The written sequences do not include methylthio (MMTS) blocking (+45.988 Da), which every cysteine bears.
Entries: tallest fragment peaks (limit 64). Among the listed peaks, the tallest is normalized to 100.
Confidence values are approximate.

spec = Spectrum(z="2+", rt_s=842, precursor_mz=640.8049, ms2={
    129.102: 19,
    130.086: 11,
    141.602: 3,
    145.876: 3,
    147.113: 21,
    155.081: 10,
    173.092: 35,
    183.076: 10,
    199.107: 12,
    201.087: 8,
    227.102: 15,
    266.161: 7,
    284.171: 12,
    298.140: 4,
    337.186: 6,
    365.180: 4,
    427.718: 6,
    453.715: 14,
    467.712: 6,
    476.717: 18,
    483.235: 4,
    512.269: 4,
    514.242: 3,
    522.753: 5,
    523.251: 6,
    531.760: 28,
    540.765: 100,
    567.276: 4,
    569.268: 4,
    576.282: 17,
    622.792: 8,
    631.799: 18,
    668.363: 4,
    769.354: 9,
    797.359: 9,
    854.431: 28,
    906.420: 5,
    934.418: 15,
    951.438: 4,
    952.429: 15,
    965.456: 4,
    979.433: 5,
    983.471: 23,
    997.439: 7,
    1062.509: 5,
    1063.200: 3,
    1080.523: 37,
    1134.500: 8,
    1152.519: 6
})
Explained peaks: {"147.113": "y1 +K", "284.171": "y2 +H", "512.269": "y4 +PM", "668.363": "y5 +R", "854.431": "y7 +GE", "427.718": "y7++", "983.471": "y8 +E", "1080.523": "y9 +P", "540.765": "y9++", "576.282": "y10++ +A", "201.087": "b2 +EA", "298.140": "b3 +P", "769.354": "b7", "997.439": "b9 +PM", "1134.500": "b10 +H", "129.102": "y1-H2O", "130.086": "y1-NH3", "266.161": "y2-H2O", "965.456": "y8-H2O", "483.235": "y8-H2O++", "1062.509": "y9-H2O", "531.760": "y9-H2O++", "567.276": "y10-H2O++", "183.076": "b2-H2O", "979.433": "b9-H2O", "173.092": "a2", "631.799": "prec-H2O++", "199.107": "int PE-CO", "227.102": "int PE", "514.242": "int ERPM", "569.268": "int PEGER"}
Candidates, best first: {"EAPEGERPMHK": "99%"}
Modified residues: none
Theoretical neutral mass: 1279.5979 Da
Precursor error: -2.1 ppm
Explained intensity: 77%
Bonds covered: 8 of 10
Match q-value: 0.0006
Stretches of unproven order: G5-E6, P8-M9

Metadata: The sample was sourced from Marchantia polymorpha. The digestion used trypsin. The instrument in this experiment was Orbitrap Exploris 480; ions were fragmented by HCD.